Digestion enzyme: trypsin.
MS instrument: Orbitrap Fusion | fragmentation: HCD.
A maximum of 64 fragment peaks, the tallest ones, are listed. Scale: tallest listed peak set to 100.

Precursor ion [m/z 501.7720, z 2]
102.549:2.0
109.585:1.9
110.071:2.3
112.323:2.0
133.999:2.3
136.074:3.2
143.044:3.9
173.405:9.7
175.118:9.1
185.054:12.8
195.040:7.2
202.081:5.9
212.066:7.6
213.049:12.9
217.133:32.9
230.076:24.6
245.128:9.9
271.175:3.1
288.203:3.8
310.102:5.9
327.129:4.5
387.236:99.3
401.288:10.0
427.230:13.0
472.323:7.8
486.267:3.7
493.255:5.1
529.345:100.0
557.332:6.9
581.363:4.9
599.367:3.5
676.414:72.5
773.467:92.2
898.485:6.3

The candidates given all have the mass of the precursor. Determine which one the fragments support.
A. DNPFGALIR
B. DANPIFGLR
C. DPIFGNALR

A
Totals of matched b and y ions: 10 for A, 2 for B and 2 for C.

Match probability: 99%
Peak assignments:
- 175.118: y1
- 288.203: y2
- 401.288: y3
- 472.323: y4
- 529.345: y5
- 676.414: y6
- 773.467: y7
- 387.236: y7(2+)
- 230.076: b2
- 327.129: b3
- 271.175: y2-NH3
- 212.066: b2-H2O
- 213.049: b2-NH3
- 310.102: b3-NH3
- 202.081: a2
- 493.255: parent-NH3(2+)
- 217.133: internal PF-CO
- 245.128: internal PF
- 486.267: internal PFGAL